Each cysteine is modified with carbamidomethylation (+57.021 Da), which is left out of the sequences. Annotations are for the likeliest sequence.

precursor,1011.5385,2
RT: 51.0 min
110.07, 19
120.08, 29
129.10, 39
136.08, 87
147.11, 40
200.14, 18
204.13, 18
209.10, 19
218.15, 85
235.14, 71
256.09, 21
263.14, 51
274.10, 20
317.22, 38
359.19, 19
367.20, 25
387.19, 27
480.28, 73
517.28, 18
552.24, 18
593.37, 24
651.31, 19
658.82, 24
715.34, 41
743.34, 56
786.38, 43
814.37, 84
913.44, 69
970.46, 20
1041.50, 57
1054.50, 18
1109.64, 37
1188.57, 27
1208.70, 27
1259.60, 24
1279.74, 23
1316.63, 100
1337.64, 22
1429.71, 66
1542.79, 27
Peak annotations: 147.11 [y1], 218.15 [y2], 317.22 [y3], 480.28 [y4], 593.37 [y5], 1109.64 [y11], 1208.70 [y12], 1279.74 [y13], 263.14 [b2], 743.34 [b6], 814.37 [b7], 913.44 [b8], 970.46 [b9], 1041.50 [b10], 1188.57 [b11], 1259.60 [b12], 1316.63 [b13], 658.82 [b13++], 1429.71 [b14], 1542.79 [b15], 129.10 [y1-H2O], 200.14 [y2-H2O], 235.14 [a2], 715.34 [a6], 786.38 [a7], 209.10 [int. HA], 110.07 [Imm-H], 120.08 [Imm-F], 136.08 [Imm-Y]
Proposed peptide: YVLDDHAVGAFAGLIYVAK (prob. 0.99)
Modifications: none; Theoretical neutral mass: 2021.0622 Da; Share of listed intensity explained: 85%; Cleavages seen: 14 of 18; Neutral mass: 2021.062 Da; Order taken from the database: Y1-V2, L3-H6

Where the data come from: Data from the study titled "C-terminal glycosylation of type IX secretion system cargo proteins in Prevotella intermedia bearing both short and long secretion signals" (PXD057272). The sample comes from Prevotella intermedia ATCC 25611 = DSM 20706. Experimental condition: strain: ATCC 25611; medium: brain-heart infusion and tryptic soy broth with hemin, vitamin K and cysteine; time: 24 h growth. Peptides were generated by digestion with trypsin. MS/MS acquired on Orbitrap Fusion Lumos.